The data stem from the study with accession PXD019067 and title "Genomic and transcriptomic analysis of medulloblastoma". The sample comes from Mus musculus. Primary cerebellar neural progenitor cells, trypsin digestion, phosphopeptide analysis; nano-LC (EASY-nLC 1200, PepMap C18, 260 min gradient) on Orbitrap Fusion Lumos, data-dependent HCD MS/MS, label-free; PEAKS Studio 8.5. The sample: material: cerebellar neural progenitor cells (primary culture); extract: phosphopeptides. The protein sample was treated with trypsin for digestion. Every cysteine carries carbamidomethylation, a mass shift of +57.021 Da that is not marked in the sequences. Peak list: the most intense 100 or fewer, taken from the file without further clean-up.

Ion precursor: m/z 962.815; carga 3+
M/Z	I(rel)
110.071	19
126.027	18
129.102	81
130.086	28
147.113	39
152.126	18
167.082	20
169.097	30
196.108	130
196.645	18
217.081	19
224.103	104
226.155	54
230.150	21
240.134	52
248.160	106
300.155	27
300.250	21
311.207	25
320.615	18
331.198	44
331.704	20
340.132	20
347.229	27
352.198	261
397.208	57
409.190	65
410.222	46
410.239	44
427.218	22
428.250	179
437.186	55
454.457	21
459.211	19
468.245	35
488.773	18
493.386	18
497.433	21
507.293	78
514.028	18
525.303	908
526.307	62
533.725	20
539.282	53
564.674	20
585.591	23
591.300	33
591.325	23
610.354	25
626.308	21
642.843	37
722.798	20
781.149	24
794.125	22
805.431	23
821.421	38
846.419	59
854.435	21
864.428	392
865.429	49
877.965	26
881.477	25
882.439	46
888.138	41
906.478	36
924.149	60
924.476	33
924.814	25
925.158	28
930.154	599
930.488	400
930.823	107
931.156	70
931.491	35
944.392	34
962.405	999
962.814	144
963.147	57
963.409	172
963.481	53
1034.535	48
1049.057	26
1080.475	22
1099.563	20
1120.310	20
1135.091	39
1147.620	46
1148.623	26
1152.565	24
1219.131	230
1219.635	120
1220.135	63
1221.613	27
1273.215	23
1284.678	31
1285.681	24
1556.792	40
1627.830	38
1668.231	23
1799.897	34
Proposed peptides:
1. GS(ph)PKPAAVEAVTAAGSQHIQTLTDEVTK: 99%
Molecular formula: C120H201N34O46P; Calculated monoisotopic mass: 2885.4172 Da; Matched intensity: 44%; Source protein: Methionine--tRNA ligase, cytoplasmic (Mars1, Q68FL6); Protein positions: 826-853; Protein's organism: Mus musculus
What each peak is:
ion	m/z
p-H3PO4+++	930.15
p-H3PO4+++ 13C	930.49
b4-H3PO4	352.20
y24++	1219.13
p+++	962.81
y24++ 13C	1219.64
p-H3PO4+++ 13C2	930.82
y2	248.16
b3-H3PO4	224.10
y1-H2O	129.10
p-H3PO4+++ 13C3	931.16
y24++ 13C2	1220.14
p+++ 13C	963.15
internal PAAVEA	539.28
p+++ 13C2	963.48
internal PAA	240.13
y9	1034.54
b9-H3PO4++	410.22
y10	1147.62
y26+++	888.14
y14	1556.79
y22++	1135.09
y1	147.11
b18-H3PO4++	821.42
y15	1627.83
y11++	642.84
y8	906.48
internal PAAVE	468.25
y17	1799.90
y5	591.30
y11	1284.68
y1-NH3	130.09
y3	347.23
internal AVE	300.16
b25-H3PO4++	1221.61
b22-H3PO4++	1049.06
b19-H3PO4++	877.97
y10 13C	1148.62
y11 13C	1285.68
y7	805.43
b7-H3PO4	591.33
y2-H2O	230.15
y21++	1099.56
b9++	459.21
Imm-H	110.07